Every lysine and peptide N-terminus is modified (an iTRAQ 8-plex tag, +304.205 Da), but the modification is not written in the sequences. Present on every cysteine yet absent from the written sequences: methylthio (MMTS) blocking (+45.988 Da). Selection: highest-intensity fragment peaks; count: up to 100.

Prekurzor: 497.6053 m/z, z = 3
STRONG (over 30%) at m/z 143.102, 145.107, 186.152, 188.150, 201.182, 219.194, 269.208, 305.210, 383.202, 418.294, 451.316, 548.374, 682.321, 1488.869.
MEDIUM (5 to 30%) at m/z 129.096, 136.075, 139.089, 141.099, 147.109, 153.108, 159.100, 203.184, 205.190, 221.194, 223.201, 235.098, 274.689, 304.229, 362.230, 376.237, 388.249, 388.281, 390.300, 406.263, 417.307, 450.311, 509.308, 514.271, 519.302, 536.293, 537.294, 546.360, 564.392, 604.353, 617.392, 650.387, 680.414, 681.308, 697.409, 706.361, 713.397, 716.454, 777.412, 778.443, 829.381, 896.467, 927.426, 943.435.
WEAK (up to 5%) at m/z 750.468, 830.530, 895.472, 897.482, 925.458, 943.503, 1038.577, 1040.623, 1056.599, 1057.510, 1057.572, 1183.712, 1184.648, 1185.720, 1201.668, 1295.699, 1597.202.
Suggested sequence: LCDFNPK
Confidence: 95%
PTMs: only the fixed ones
Theoretical neutral mass: 1489.7883 Da
Error: +3.9 ppm
Matched intensity: 22%
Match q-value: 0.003
Precursor neutral mass: 1489.794 Da
Matched peaks: 274.689 is y2²⁺ | 305.210 is whole tag | 390.300 is a1 | 418.294 is b1 | 451.316 is y1 | 548.374 is y2 | 682.321 is b3 | 829.381 is b4 | 943.435 is b5

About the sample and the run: Sample organism: Homo sapiens. Experimental condition: strain: Calu-3; material: cells. The digesting enzyme was trypsin. The mass spectrometer was TripleTOF 5600.